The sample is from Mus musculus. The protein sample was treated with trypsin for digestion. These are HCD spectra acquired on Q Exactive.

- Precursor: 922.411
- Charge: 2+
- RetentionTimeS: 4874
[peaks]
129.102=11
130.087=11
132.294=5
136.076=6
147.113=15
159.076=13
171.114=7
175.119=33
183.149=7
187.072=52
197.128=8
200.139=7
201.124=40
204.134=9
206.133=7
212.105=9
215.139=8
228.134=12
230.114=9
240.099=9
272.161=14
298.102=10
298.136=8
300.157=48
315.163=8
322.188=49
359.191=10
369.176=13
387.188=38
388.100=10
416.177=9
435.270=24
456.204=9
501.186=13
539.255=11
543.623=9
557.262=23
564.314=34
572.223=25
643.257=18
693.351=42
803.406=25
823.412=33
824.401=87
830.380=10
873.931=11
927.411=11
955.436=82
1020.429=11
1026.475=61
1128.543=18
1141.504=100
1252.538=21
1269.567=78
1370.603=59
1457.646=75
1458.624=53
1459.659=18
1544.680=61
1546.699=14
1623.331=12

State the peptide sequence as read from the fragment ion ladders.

The uncharged mass of the precursor at m/z 922.411 (2+) is 1842.807 Da.

y ions, from the C-terminus, starting at water plus a proton (19.018):
y1 175.119: +156.101 = R
y2 322.188: +147.069 = F
y3 435.270: +113.082 = L/I
y4 564.314: +129.044 = E
y5 693.351: +129.037 = E
y6 824.401: +131.050 = M
y7 955.436: +131.035 = M
y8 1026.475: +71.039 = A
y9 1141.504: +115.029 = D
y10 1269.567: +128.063 = Q
y11 1370.603: +101.036 = T
y12 1457.646: +87.043 = S
y13 1544.680: +87.034 = S
Subtract the last y ion from the whole peptide (MH+): 299.13 = a stretch that the mass alone does not identify

b series, reading in from the N-terminus, initial value a proton (1.007):
b? 187.072: +186.065 = maybe W, or A + D, or E + G; order not shown
b? 300.157: +113.085 = L/I
b? 387.188: +87.031 = S
b? 1020.429: +633.241 = a stretch that the mass alone does not identify

What the steps support is [gap 186.065]LSSTQDAMMEELFR; they leave the rest open. L = Leu or Ile.

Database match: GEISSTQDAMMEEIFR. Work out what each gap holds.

GE accounts for the 186.065 gap (calc. 186.064).
The whole peptide comes to 1842.813 Da, against 1842.807 measured.

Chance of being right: 0.99
Assigned peaks: 159.076 (a2); 175.119 (y1); 187.072 (b2); 201.124 (IS internal); 212.105 (TQ-H2O internal); 230.114 (TQ internal); 272.161 (a3); 300.157 (b3); 322.188 (y2); 359.191 (a4); 369.176 (b4-H2O); 387.188 (b4); 416.177 (TQDA internal); 435.270 (y3); 456.204 (b5-H2O); 557.262 (b6-H2O); 564.314 (y4); 693.351 (y5); 824.401 (y6); 955.436 (y7); 1020.429 (b10); 1026.475 (y8); 1141.504 (y9); 1252.538 (y10-NH3); 1269.567 (y10); 1370.603 (y11); 1457.646 (y12); 1544.680 (y13)